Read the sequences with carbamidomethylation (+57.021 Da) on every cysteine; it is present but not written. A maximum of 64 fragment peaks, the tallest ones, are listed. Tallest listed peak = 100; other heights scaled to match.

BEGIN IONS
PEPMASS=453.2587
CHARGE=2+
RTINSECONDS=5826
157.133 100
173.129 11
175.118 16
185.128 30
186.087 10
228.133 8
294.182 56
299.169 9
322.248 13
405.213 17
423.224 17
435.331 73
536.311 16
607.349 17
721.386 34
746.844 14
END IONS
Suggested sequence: ALNALEFK
Match probability: 99%
PTMs: none
Formula: C42H68N10O12
Error: +1.1 ppm
Intensity explained: 71%
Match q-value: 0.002
Measured neutral mass: 904.503 Da
Peak labels:
mz,ion
157.133,a2
185.128,b2
186.087,NA internal
228.133,LN internal
294.182,y2
299.169,b3
405.213,y3-H2O
423.224,y3
536.311,y4
607.349,y5
721.386,y6

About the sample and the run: Experimental condition: organism: marine phytoplankton community (marine metagenome); material: seawater particulate biomass on GFF filter; setting: coastal Antarctic surface ocean, shipboard incubation. The peptides come from proteins digested with trypsin. The instrument used was Orbitrap Fusion.